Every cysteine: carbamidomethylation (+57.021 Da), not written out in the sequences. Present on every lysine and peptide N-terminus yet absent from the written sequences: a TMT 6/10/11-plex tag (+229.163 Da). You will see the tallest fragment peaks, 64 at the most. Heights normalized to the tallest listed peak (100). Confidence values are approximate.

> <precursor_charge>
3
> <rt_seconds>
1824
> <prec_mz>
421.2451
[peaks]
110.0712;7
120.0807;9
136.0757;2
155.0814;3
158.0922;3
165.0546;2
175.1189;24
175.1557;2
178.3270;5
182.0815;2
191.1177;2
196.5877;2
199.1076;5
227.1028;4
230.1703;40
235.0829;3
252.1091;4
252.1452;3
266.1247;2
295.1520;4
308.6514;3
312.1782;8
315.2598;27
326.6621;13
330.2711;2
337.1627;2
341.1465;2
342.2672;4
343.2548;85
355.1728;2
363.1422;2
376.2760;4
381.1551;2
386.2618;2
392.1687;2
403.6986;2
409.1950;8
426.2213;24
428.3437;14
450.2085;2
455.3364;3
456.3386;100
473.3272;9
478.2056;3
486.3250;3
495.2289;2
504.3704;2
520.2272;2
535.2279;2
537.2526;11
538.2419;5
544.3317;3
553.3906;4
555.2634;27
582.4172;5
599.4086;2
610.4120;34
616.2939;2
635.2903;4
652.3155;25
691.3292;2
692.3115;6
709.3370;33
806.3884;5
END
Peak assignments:
| m/z | ion |
|---|---|
| 110.07 | imm(H) |
| 155.08 | internal PG |
| 158.09 | y1-NH3 |
| 175.12 | y1 |
| 199.11 | internal PE-CO |
| 227.10 | internal PE |
| 230.17 | tag ion |
| 252.11 | internal NH |
| 295.15 | y2-NH3 |
| 312.18 | y2 |
| 315.26 | a1 |
| 326.66 | y5^2+ |
| 341.15 | internal PEN |
| 343.25 | b1 |
| 355.17 | y6^2+ |
| 403.70 | y7^2+ |
| 409.20 | y3-NH3 |
| 426.22 | y3 |
| 428.34 | a2 |
| 456.34 | b2 |
| 478.21 | internal PENH |
| 537.25 | y4-H2O |
| 538.24 | y4-NH3 |
| 553.39 | b3 |
| 555.26 | y4 |
| 582.42 | a4 |
| 610.41 | b4 |
| 635.29 | y5-NH3 |
| 652.32 | y5 |
| 691.33 | y6-H2O |
| 692.31 | y6-NH3 |
| 709.34 | y6 |
| 806.39 | y7 |
Possible sequences:
#1 LLPGPENHR | 99%
Modifications: only the fixed ones
Chemical formula: C53[13C]4H93N16[15N]O15
Monoisotopic mass: 1260.7142 Da
Explained intensity: 86%
Cleavages seen: 8 of 8
Organism: Homo sapiens
Observed mass: 1260.713 Da
Stretches of unproven order: none

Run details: Source species: Homo sapiens. Sample conditions: material: cultured cells. For digestion, trypsin was used. Spectra from Orbitrap Fusion Lumos, fragmentation method HCD.